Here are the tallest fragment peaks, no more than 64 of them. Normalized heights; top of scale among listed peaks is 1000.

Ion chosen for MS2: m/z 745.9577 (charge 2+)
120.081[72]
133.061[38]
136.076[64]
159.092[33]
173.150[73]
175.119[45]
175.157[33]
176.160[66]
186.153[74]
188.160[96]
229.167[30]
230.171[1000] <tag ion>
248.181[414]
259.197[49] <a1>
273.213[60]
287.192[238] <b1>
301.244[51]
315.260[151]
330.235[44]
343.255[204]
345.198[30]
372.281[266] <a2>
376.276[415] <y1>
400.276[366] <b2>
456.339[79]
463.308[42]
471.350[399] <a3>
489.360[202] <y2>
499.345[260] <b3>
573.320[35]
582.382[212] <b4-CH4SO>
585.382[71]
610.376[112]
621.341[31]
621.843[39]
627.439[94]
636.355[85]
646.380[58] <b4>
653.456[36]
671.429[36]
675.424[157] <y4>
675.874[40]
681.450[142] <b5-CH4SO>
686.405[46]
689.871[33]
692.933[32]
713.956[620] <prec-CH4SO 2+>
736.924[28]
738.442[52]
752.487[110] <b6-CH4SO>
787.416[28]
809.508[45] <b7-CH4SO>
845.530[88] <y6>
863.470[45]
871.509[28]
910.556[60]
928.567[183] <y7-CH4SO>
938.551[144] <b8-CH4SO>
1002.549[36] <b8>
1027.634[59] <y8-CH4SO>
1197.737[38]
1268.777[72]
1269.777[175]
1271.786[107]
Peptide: [TMT6plex]-GLVM[Oxidation]VAGELK[TMT6plex]
Assignment confidence: near certain
Molecular formula: C61[13C]8H121N13[15N]2O18S
Theoretical neutral mass: 1489.8944 Da
Precursor mass error: +4.3 ppm
Intensity explained: 63%
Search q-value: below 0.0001
Residues the ladder does not order: V5-A6, G7-E8

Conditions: Organism of origin: Mus musculus. The sample: material: spinal cord, Triton X-100 insoluble fraction; extract: 0.5% Triton X-100 insoluble fraction. Proteins were digested with trypsin. MS used: Orbitrap Fusion Lumos.